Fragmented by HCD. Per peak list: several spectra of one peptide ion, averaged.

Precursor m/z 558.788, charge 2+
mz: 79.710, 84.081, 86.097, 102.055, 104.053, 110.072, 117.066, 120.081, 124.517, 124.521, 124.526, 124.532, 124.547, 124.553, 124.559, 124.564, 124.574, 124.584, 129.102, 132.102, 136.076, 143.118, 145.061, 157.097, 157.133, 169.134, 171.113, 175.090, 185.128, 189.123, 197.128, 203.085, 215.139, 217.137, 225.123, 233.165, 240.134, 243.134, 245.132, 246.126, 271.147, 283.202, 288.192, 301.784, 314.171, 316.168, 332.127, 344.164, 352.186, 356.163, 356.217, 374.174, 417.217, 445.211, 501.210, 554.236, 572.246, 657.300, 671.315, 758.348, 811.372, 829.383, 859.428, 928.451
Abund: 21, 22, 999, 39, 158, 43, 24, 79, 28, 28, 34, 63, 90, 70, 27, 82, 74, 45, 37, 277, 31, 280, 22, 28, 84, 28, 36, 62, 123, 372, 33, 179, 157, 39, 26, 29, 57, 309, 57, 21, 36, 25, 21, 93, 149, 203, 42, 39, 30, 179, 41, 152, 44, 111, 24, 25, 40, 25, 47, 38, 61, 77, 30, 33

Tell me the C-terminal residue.
L/I, leucine or isoleucine.

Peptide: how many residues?
11 residues.

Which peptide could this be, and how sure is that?
GSIFDHTAVGL (confidence 0.99)

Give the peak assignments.
y(1) +L at 132.102, y(2) +G at 189.123, y(3) +V at 288.192, y(8) at 859.428, b(2) +GS at 145.061, b(6) at 657.300, b(7) +T at 758.348, b(8) +A at 829.383, b(9) +V at 928.451, y(2)-H2O at 171.113, b(3)-H2O at 240.134, b(8)-H2O at 811.372, a(2) at 117.066, internal FDHT at 501.210, imm L/I at 86.097, imm H at 110.072, imm F at 120.081

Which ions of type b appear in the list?
b2, b6, b7, b8 and b9.